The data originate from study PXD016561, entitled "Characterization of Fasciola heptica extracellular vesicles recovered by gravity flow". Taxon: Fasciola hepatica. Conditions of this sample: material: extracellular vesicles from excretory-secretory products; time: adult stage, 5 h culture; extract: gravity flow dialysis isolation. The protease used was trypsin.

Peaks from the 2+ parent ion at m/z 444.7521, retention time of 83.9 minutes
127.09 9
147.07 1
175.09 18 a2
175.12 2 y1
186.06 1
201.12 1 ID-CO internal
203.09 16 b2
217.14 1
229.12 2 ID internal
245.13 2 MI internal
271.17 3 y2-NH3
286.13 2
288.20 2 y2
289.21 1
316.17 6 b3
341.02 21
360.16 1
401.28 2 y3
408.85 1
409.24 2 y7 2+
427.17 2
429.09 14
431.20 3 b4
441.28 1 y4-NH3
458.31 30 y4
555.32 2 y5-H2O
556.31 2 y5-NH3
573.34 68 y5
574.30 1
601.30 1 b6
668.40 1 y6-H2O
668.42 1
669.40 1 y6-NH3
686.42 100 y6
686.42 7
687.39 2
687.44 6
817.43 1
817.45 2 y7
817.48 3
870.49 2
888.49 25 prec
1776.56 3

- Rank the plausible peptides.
  AMIDGLLR (near certain)

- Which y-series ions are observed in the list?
  y1, y2, y3, y4, y5, y6 and y7.

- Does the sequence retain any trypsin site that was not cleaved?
  Zero.

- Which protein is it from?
  Microtubule-associated protein RP/EB family member (D915_010994, A0A4E0QSV9), residues 217 to 224; the same sequence is also encoded elsewhere (other genes: 1).

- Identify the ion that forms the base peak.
  m/z 686.42 is assigned as y6, that is, the last 6 residues (IDGLLR), charge 1+.